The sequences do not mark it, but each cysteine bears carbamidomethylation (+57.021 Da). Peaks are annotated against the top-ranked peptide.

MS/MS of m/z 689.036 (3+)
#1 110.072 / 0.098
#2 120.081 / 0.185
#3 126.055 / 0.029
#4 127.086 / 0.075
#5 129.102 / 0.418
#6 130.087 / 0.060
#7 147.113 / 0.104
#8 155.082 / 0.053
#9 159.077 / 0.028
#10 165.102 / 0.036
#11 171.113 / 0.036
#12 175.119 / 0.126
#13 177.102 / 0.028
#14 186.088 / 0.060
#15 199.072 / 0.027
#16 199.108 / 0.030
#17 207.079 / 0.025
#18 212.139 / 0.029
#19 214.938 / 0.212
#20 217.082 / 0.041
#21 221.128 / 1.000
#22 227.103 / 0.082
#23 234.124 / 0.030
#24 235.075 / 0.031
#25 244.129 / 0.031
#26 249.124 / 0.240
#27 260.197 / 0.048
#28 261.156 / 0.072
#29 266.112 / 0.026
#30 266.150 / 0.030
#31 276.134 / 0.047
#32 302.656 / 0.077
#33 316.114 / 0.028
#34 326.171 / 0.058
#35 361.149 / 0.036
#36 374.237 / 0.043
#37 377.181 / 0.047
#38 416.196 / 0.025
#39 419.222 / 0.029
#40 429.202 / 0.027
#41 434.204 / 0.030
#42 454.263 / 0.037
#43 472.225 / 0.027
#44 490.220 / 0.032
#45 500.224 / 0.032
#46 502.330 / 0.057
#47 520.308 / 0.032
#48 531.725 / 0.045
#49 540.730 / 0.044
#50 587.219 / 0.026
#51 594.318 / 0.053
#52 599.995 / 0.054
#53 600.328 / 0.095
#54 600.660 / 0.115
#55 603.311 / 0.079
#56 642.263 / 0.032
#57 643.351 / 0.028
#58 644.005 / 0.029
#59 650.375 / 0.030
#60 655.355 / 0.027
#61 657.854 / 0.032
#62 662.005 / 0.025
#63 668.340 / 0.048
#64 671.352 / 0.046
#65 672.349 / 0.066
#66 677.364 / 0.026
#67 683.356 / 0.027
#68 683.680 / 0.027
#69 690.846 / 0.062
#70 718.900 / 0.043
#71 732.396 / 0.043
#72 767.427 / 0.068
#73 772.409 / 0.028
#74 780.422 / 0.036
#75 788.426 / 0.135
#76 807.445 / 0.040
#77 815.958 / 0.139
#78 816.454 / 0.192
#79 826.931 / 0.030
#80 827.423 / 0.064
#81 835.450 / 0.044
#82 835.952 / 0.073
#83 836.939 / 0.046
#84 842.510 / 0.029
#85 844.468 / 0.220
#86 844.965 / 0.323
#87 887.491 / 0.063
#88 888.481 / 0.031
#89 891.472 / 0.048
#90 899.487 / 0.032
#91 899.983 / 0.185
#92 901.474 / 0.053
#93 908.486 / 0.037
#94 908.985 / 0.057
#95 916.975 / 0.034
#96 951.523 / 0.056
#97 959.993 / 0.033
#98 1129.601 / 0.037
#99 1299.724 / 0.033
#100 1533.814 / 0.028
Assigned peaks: 147.11: y1 +K, 261.16: y2 +N, 374.24: y3 +L, 502.33: y4 +K, 1299.72: y11, 650.38: y11++, 718.90: y12++ +H, 767.43: y13++ +P, 815.96: y14++ +P, 844.47: y15++ +G, 908.49: y16++ +Q, 249.12: b2 +TF, 377.18: b3 +Q, 434.20: b4 +G, 129.10: y1-H2O, 130.09: y1-NH3, 244.13: y2-NH3, 600.33: y5-NH3, 807.45: y14-NH3++, 835.45: y15-H2O++, 835.95: y15-NH3++, 899.49: y16-H2O++, 899.98: y16-NH3++, 416.20: b4-H2O, 836.94: b15-H2O++, 221.13: a2, 127.09: int. GP-CO, 155.08: int. GP, 171.11: int. GI, 186.09: int. QG, 276.13: int. FQ, 110.07: imm(H), 120.08: imm(F), 816.45: y14++ M+1, 844.97: y15++ M+1, 908.99: y16++ M+1
Putative peptide: TFQGPPHGIQVERDKLNK with an M+1 precursor
Estimated confidence: 0.80
Not ruled out: other (confidence 0.20)

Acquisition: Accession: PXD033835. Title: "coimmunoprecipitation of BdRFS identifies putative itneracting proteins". Sample: Brachypodium distachyon. Conditions of this sample: material: leaf; health: healthy; extract: co-immunoprecipitation eluate, in-gel trypsin digest. The proteins were cleaved with trypsin. Fragmentation was carried out by HCD, with Q Exactive HF as the instrument.